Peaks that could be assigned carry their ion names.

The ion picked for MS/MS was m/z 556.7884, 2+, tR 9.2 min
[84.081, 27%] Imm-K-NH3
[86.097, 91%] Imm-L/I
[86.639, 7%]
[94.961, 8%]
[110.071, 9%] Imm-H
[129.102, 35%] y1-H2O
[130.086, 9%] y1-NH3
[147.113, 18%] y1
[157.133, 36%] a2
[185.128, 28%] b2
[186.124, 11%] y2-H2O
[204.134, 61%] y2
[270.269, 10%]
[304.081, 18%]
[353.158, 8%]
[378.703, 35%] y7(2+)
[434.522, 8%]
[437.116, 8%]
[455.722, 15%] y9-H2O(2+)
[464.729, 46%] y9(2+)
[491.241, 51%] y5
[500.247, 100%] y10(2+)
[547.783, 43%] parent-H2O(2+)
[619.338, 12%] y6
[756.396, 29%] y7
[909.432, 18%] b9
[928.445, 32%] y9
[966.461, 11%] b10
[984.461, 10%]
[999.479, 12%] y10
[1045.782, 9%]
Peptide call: IAGDHKGTEGK [secure, 99%]
Formula: C46H77N15O17
Explained intensity: 89%
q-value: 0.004
Termini: one end was not made by the enzyme

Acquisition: The sample comes from Maribacter sp. MAR_2009_72. Sample details: strain: MAR_2009_72 (DSM 29384); material: cells; medium: HaHa_100V with 0.3 g/L casamino acids; treatment: galactose; dose: 2 g/L; time: harvest at OD600 0.25. Cleaved with trypsin. Instrument: Q Exactive HF, HCD.